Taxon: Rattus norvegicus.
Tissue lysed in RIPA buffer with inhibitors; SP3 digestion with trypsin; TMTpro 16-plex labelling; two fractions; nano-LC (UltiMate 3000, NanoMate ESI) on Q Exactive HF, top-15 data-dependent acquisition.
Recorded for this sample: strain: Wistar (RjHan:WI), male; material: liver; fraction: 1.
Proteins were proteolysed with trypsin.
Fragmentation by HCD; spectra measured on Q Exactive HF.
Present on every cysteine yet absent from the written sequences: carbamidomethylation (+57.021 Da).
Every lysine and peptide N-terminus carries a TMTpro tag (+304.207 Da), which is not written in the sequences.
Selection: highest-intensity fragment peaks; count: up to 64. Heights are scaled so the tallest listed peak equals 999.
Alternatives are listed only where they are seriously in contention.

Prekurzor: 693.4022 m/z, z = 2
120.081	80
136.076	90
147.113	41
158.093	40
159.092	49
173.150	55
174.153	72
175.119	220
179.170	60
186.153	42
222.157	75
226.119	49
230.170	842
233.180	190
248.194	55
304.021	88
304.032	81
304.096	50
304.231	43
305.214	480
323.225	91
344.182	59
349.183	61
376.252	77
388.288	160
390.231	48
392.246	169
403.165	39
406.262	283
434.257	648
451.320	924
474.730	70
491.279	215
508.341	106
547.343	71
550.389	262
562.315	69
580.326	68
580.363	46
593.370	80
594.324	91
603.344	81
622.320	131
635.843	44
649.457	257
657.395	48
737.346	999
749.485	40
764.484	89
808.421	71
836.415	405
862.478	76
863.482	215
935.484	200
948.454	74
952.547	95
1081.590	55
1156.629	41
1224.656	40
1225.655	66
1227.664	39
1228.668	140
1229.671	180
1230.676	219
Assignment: EGMDVVK (99%)
Formula: C48[13C]14H106N10[15N]4O18S
Bonds covered: 6 of 6
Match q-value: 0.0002
Organism: Rattus norvegicus
Precursor neutral mass: 1384.790 Da
Residues whose order the peaks leave open: none
Marked peaks:
int. GMD: 304.096
intact tag: 305.214
int. GMDV: 403.165
a1+: 406.262
b1+: 434.257
y1+: 451.320
b2+: 491.279
y2+: 550.389
a3+: 594.324
b3+: 622.320
y3+: 649.457
b4+: 737.346
y4+: 764.484
a5+: 808.421
b5+: 836.415
b6+: 935.484
y6+: 952.547